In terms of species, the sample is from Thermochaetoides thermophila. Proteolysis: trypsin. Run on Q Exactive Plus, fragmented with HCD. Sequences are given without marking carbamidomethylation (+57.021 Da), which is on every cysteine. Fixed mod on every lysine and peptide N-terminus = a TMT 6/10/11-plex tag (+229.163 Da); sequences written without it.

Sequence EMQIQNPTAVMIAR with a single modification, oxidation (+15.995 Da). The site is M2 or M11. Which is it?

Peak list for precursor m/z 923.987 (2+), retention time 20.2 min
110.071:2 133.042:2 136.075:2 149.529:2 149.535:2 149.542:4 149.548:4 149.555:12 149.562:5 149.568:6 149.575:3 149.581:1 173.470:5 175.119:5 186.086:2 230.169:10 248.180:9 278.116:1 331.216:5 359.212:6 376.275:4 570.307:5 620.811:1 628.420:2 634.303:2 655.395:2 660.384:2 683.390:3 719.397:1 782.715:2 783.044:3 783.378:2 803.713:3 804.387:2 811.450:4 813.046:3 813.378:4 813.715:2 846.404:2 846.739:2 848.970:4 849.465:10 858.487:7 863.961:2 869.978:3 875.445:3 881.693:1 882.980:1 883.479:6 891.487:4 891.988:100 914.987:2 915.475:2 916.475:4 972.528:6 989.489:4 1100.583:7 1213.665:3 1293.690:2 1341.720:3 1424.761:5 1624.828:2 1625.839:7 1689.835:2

y8 at 858.487, y9 at 972.528 and y10 at 1100.583 can be matched with the modification on M2, but not with it on M11. Site = M2; peptide = EM[Oxidation]QIQNPTAVMIAR.

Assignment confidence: very high, 99%
Ions assigned: 175.119 -> y1; 660.384 -> y6; 858.487 -> y8; 972.528 -> y9; 1100.583 -> y10; 1213.665 -> y11; 1341.720 -> y12; 359.212 -> b1; 634.303 -> b3; 875.445 -> b5; 989.489 -> b6; 1424.761 -> y13-CH4SO; 570.307 -> b3-CH4SO; 683.390 -> b4-CH4SO; 811.450 -> b5-CH4SO; 1293.690 -> b10-CH4SO; 331.216 -> a1; 891.988 -> parent-CH4SO++; 914.987 -> parent-H2O++; 915.475 -> parent-NH3++; 230.169 -> intact tag